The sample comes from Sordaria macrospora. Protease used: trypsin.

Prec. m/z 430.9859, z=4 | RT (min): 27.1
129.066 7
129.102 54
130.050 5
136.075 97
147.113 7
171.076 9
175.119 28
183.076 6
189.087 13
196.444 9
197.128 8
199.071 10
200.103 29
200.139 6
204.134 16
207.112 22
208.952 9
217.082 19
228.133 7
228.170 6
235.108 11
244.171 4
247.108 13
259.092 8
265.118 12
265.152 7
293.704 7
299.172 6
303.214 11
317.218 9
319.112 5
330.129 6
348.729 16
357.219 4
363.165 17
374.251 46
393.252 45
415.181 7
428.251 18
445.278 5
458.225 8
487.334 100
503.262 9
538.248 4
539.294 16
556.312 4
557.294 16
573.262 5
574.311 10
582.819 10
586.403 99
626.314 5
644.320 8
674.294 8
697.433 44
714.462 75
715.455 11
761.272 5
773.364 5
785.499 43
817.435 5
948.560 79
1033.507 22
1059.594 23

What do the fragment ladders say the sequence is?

Since the precursor at m/z 430.9859 has charge 4+, its neutral mass is 1719.914 Da.

y ions, from the C-terminus, starting at water plus a proton (19.018):
y1 175.119: +156.101 = R
y2 303.214: +128.095 = K
y3 374.251: +71.037 = A
y4 487.334: +113.083 = L/I
y5 586.403: +99.069 = V
y6 714.462: +128.059 = Q
y7 785.499: +71.037 = A
y8 948.560: +163.061 = Y
From the last y ion to the intact peptide (MH+): 772.36 = a gap, not read here

b-ion ladder, read starting at the N-terminus, from a single proton (1.007):
b2 228.170: +227.163 = possibly K + V (order not shown)
b 557.294: +329.124 = a gap, not read here
b 644.320: +87.026 = S
b 773.364: +129.044 = E

The steps fix <227.163><329.124>SEYAQVLAKR, where a mass stands for residues that they leave open. L stands for leucine or isoleucine, which have the same mass.

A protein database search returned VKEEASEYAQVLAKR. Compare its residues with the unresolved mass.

227.163 = VK (calculated 227.163)
329.124 = EEA (calculated 329.122)
Peptide mass: 1719.916 Da (calculated).

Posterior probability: 99%
Fragment assignments:
y1	175.119
y2	303.214
y3	374.251
y4	487.334
y4 2+	244.171
y5	586.403
y5 2+	293.704
y6	714.462
y7	785.499
y7 2+	393.252
y8	948.560
y10 2+	582.819
b2	228.170
b5	557.294
b6	644.320
b7	773.364
y6-NH3	697.433
y9-H2O	1059.594
y10-NH3 2+	574.311
b6-H2O	626.314
SE-CO internal	189.087
SE-H2O internal	199.071
AQ internal	200.103
AK internal	200.139
YA-CO internal	207.112
SE internal	217.082
QV internal	228.133
YA internal	235.108
EE internal	259.092
AQV internal	299.172
EEA internal	330.129
YAQ internal	363.165
KEEA internal	458.225
Y immonium	136.075